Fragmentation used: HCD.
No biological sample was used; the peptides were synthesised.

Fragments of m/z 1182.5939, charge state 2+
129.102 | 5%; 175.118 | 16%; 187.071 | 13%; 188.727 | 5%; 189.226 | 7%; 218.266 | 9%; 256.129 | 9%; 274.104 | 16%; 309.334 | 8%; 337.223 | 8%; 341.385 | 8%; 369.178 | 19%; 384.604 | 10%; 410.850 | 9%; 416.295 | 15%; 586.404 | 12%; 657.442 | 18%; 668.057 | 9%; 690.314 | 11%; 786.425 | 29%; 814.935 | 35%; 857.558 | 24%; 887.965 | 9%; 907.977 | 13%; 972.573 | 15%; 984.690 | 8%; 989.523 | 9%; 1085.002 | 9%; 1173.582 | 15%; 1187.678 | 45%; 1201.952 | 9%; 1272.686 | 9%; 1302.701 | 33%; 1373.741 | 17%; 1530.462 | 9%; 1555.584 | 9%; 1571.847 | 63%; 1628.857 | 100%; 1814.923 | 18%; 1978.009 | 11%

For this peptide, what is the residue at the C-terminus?
Arginine, i.e. R.

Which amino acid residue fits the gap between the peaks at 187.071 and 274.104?
Peak-to-peak difference 87.033; matches serine (S), residue mass 87.032.

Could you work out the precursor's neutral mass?
The expression (m/z − 1.00728) × 2 evaluates to 2363.173 Da.

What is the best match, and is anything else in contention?
GESIYWGPTADSQDTVAAVLKR
ID confidence: 0.99

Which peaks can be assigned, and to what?
1628.86 is y16, 1571.85 is y15, 1187.68 is y11, 814.94 is y16(2+), 1302.70 is y12, 786.43 is y15(2+), 857.56 is y8, 369.18 is b4-18, 657.44 is y6, 1814.92 is y17, 1373.74 is y13, 175.12 is y1, 274.10 is b3, 416.30 is y3, 1173.58 is precursor-18(2+), 907.98 is y17(2+), 187.07 is b2, 586.40 is y5, 1978.01 is y18, 256.13 is internal-GPT

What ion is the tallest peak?
The peak at m/z 1628.857 belongs to y16, i.e. the last 16 residues (GPTADSQDTVAAVLKR), charge 1+.

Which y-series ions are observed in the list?
y1, y3, y5, y6, y8, y11, y12, y13, y15, y16, y17 and y18.

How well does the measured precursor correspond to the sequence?
The error is -1.1 ppm relative to the theoretical m/z of 1182.5951.